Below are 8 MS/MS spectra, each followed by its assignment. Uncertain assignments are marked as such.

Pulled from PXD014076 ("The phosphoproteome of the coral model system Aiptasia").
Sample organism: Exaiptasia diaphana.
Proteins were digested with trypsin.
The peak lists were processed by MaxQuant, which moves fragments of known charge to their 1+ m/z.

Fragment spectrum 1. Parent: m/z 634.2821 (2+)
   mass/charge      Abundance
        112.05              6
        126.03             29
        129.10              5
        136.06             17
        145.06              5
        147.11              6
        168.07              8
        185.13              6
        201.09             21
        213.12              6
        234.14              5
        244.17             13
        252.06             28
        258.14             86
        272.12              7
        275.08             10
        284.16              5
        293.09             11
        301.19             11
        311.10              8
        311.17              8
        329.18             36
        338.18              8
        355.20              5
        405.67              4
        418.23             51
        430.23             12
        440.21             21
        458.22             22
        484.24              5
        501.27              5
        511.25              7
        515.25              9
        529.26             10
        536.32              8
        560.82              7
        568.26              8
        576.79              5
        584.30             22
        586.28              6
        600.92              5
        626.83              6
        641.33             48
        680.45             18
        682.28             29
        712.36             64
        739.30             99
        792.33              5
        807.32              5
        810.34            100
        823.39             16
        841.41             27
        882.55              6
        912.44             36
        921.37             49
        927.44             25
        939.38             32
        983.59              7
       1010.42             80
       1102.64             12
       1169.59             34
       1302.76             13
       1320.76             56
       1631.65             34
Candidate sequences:
1) SGLAEAGPS[Phospho]PSSK, probability 98%
Matched peaks:
* 129.10 = y1-H2O
* 145.06 = b2
* 147.11 = y1
* 185.13 = int(LA)
* 201.09 = int(AE)
* 234.14 = y2
* 258.14 = b3
* 272.12 = int(AEA)
* 301.19 = a4
* 311.17 = b4-H2O
* 329.18 = b4
* 405.67 = y8²⁺
* 418.23 = y4
* 430.23 = a5
* 440.21 = b5-H2O
* 458.22 = b5
* 501.27 = a6
* 511.25 = b6-H2O
* 529.26 = b6
* 584.30 = y6-H3PO4
* 586.28 = b7
* 641.33 = y7-H3PO4
* 682.28 = y6
* 712.36 = y8-H3PO4
* 739.30 = y7
* 792.33 = y8-H2O
* 810.34 = y8
* 841.41 = y9-H3PO4
* 912.44 = y10-H3PO4
* 921.37 = y9-H2O
* 939.38 = y9
* 1010.42 = y10

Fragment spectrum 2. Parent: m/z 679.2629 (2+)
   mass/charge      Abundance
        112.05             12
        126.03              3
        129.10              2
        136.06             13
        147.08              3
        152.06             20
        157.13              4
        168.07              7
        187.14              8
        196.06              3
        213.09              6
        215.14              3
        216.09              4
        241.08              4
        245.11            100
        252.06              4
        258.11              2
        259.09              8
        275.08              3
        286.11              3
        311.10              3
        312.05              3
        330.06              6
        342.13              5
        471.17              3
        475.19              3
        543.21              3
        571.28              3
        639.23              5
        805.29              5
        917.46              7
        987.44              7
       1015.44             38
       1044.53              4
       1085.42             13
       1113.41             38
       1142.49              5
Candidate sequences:
1) S[Phospho]NSGGRPS[Phospho]PIPE, probability 80%
2) SNS[Phospho]GGRPS[Phospho]PIPE, probability 10%
Too few site-determining ions to place the modification firmly.
Matched peaks under the best match:
* 245.11 = y2
* 475.19 = int(PS[Phospho]PI)
* 639.23 = b6
* 805.29 = b8-H3PO4
* 1015.44 = b10-H3PO4
* 1085.42 = a10
* 1113.41 = b10

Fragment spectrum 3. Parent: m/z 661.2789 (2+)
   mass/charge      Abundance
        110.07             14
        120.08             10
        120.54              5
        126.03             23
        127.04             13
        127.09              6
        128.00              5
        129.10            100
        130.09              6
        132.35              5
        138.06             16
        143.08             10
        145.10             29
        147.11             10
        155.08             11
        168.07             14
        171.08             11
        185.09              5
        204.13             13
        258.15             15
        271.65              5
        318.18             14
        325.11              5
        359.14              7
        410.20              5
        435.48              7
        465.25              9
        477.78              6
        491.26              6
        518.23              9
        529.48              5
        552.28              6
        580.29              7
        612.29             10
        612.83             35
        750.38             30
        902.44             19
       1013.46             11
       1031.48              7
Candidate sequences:
1) KES[Phospho]M[Oxidation]PTSFGGGK, probability 99%
Matched peaks:
* 120.08 = imm(F)
* 129.10 = y1-H2O
* 130.09 = y1-NH3
* 147.11 = y1
* 204.13 = y2
* 258.15 = b2
* 318.18 = y4
* 465.25 = y5
* 552.28 = y6
* 612.29 = p-H3PO4²⁺
* 750.38 = y8

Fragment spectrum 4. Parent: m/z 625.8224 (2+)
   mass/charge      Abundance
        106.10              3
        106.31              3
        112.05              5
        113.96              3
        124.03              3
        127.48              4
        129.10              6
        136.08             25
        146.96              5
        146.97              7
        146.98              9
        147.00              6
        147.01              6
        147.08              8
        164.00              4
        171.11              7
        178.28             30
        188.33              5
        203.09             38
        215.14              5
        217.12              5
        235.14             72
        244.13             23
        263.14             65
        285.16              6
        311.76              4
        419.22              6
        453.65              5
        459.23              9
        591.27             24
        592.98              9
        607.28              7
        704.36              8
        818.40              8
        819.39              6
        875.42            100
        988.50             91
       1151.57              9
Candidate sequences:
1) VYIGNLGDNASK, probability 99%
Matched peaks:
* 129.10 = y1-H2O
* 136.08 = imm(Y)
* 171.11 = int(IG)
* 217.12 = y2-NH3
* 235.14 = a2
* 263.14 = b2
* 285.16 = int(IGN)
* 419.22 = y4
* 591.27 = y6
* 704.36 = y7
* 818.40 = y8
* 875.42 = y9
* 988.50 = y10
* 1151.57 = y11

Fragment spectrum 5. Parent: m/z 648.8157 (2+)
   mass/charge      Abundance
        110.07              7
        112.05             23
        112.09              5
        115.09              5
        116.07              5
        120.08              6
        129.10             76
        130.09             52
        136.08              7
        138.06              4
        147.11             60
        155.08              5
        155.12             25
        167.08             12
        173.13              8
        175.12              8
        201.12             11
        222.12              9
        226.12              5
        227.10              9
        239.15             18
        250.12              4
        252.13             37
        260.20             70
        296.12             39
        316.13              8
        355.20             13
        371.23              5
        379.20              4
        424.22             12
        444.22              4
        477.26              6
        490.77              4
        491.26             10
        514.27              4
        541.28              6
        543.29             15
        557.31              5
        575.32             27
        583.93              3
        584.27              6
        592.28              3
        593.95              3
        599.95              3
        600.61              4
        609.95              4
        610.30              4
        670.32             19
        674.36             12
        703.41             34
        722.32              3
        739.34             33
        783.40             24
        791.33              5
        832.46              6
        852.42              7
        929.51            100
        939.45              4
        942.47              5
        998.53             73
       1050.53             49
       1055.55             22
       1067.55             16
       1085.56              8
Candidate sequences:
1) ISS[Phospho]PEKWEIK, probability 98%
Matched peaks:
* 129.10 = y1-H2O
* 130.09 = y1-NH3
* 147.11 = y1
* 173.13 = a2
* 201.12 = b2
* 227.10 = int(PE)
* 260.20 = y2
* 316.13 = int(WE)
* 355.20 = int(PEK)
* 371.23 = y3-H2O
* 444.22 = int(EKW)
* 541.28 = int(PEKW)
* 543.29 = y9-H3PO4²⁺
* 557.31 = y4-H2O
* 575.32 = y4
* 670.32 = int(PEKWE)
* 703.41 = y5
* 722.32 = b6
* 783.40 = int(PEKWEI)
* 832.46 = y6
* 929.51 = y7
* 939.45 = b8-H3PO4
* 998.53 = y8-H3PO4
* 1085.56 = y9-H3PO4

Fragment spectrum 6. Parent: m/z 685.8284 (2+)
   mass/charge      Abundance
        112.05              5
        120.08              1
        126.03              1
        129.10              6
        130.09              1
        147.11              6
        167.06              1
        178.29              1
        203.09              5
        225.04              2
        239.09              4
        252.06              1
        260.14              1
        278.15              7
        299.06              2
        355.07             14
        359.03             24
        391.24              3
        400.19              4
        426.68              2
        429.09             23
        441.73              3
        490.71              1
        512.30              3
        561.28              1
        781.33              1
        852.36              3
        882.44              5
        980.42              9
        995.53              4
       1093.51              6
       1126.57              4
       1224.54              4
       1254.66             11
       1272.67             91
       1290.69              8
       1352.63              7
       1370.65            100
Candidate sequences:
1) RQDS[Phospho]TLAQLMK, probability 85%
2) RQDST[Phospho]LAQLMK, probability 15%
Too few site-determining ions to place the modification firmly.
Matched peaks under the best match:
* 129.10 = y1-H2O
* 130.09 = y1-NH3
* 147.11 = y1
* 260.14 = y2-H2O
* 278.15 = y2
* 391.24 = y3
* 400.19 = b3
* 426.68 = b7²⁺
* 441.73 = b8-H3PO4²⁺
* 490.71 = b8²⁺
* 781.33 = b6
* 852.36 = b7
* 882.44 = b8-H3PO4
* 980.42 = b8
* 995.53 = b9-H3PO4
* 1093.51 = b9
* 1126.57 = b10-H3PO4
* 1224.54 = b10
* 1370.65 = p

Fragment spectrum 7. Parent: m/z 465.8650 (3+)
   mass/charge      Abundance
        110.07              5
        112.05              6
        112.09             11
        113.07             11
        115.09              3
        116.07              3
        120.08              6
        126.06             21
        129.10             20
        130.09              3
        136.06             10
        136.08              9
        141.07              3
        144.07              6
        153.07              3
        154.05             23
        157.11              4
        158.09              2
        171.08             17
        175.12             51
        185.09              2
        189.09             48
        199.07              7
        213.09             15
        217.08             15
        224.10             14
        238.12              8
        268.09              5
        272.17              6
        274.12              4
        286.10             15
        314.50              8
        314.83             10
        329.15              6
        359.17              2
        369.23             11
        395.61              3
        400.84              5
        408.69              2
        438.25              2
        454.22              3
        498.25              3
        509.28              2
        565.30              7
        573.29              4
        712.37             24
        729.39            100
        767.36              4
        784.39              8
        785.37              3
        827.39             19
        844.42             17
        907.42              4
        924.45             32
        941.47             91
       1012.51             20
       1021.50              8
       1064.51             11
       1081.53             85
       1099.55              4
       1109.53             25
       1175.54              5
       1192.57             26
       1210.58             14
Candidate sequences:
1) SES[Phospho]APDFNHRR, probability 90%
2) S[Phospho]ESAPDFNHRR, probability 10%
Too few site-determining ions to place the modification firmly.
Matched peaks under the best match:
* 110.07 = imm(H)
* 112.09 = imm(R-NH3)
* 120.08 = imm(F)
* 157.11 = y1-H2O
* 158.09 = y1-NH3
* 175.12 = y1
* 185.09 = int(PD-CO)
* 189.09 = a2
* 199.07 = b2-H2O
* 213.09 = int(PD)
* 217.08 = b2
* 286.10 = b3-H3PO4
* 498.25 = y8-NH3²⁺
* 565.30 = y4-NH3
* 712.37 = y5-NH3
* 729.39 = y5
* 767.36 = int(PDFNHR)
* 827.39 = y6-NH3
* 844.42 = y6
* 924.45 = y7-NH3
* 941.47 = y7
* 1012.51 = y8
* 1081.53 = y9-H3PO4
* 1210.58 = y10-H3PO4

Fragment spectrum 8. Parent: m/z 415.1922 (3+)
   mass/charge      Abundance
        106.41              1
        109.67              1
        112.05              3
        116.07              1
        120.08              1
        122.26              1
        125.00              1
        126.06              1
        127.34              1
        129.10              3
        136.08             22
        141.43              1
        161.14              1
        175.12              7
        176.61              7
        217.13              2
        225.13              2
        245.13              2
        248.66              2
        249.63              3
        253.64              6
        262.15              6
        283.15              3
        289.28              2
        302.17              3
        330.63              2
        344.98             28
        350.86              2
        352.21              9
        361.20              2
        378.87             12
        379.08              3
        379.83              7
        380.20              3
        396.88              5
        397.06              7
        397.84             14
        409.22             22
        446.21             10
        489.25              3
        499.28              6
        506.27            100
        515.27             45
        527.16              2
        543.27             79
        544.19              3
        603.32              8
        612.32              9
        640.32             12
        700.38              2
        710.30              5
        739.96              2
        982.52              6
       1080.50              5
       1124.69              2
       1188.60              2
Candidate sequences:
1) YGRS[Phospho]PPPFSR, probability 99%
Matched peaks:
* 120.08 = imm(F)
* 136.08 = imm(Y)
* 175.12 = y1
* 245.13 = y2-NH3
* 253.64 = y4²⁺
* 262.15 = y2
* 302.17 = y5²⁺
* 409.22 = y3
* 446.21 = b4-H3PO4
* 489.25 = y4-NH3
* 506.27 = y4
* 527.16 = b4-NH3
* 543.27 = b5-H3PO4
* 544.19 = b4
* 603.32 = y5
* 640.32 = b6-H3PO4
* 700.38 = y6
* 982.52 = y9-H3PO4
* 1080.50 = y9